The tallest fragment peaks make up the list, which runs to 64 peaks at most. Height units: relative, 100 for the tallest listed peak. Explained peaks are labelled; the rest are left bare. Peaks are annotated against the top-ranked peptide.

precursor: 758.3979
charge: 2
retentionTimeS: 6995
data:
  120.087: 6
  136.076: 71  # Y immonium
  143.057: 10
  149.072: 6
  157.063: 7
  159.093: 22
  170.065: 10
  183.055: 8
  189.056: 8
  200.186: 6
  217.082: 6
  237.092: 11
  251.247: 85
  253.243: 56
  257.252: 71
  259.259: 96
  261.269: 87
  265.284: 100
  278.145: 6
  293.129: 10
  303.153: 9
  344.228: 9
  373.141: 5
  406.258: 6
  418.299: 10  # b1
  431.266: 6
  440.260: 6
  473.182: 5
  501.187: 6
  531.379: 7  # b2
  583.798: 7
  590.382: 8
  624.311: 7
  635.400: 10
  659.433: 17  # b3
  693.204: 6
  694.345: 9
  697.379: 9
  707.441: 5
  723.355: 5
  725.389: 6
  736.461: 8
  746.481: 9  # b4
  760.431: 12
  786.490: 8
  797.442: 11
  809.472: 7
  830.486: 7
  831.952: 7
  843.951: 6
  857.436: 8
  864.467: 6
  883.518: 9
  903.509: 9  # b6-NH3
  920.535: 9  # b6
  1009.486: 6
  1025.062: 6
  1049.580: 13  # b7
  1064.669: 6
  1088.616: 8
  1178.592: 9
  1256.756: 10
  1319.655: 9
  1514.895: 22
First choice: [+304.2071]-ILQSSSEIGYD [low, 60%]

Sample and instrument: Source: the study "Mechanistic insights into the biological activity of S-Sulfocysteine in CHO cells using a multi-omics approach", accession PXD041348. The sample was obtained from Cricetulus griseus. Experimental condition: run type: fraction series; strain: CHO-K1 GS; material: cells; extract: tryptic peptides, high pH reversed-phase fraction; fraction: fraction 2. Proteolysis: trypsin. Which instrument? timsTOF Pro.